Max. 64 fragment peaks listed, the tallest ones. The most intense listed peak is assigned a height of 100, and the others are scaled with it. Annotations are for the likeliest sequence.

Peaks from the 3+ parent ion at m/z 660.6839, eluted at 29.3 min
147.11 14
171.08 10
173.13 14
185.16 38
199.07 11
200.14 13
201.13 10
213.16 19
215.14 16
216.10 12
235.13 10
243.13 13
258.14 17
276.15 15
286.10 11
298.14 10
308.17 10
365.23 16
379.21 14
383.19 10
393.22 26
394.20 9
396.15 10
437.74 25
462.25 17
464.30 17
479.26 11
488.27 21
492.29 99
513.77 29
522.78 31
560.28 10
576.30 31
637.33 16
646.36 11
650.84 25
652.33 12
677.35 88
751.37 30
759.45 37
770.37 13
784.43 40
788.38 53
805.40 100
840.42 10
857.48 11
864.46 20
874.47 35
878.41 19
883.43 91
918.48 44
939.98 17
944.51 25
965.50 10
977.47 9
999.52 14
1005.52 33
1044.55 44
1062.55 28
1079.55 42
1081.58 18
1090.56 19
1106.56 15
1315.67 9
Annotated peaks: {"147.11": "y1 +K", "276.15": "y2 +E", "462.25": "y4 +SV", "576.30": "y5 +N", "677.35": "y6 +T", "805.40": "y7 +Q", "918.48": "y8 +L", "1005.52": "y9 +S", "1106.56": "y10 +T", "393.22": "b4", "492.29": "b5 +V", "759.45": "b8 +PAV", "874.47": "b9 +D", "437.74": "b9(2+)", "488.27": "b10(2+) +T", "1062.55": "b11 +S", "258.14": "y2-H2O", "788.38": "y7-NH3", "394.20": "y7-H2O(2+)", "479.26": "b10-H2O(2+)", "1044.55": "b11-H2O", "522.78": "b11-H2O(2+)", "365.23": "a4", "464.30": "a5", "216.10": "internal TN", "308.17": "internal AHV", "379.21": "internal AAHV", "383.19": "internal PAVD"}
Best match: IAAHVPAVDTSLQTNSVEK
Estimated confidence: high, 99%
Modifications: none
Calculated mass: 1979.0324 Da
Intensity explained: 56%
Measured neutral mass: 1979.030 Da
Residues whose order the peaks leave open: I1-H4, P6-V8, S16-V17
Likely also present: LENTLNYGLER/2 at m/z 661.34, with b2 243.13, y5 637.33, y6 751.37, y7 864.46, y8 965.50, y9 1079.55

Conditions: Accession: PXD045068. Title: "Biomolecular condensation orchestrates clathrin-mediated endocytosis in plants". Species sampled: Arabidopsis thaliana. Sample conditions: strain: PSB-D; material: cell suspension culture. Digestion of the proteins employed trypsin. MS instrument: Q Exactive.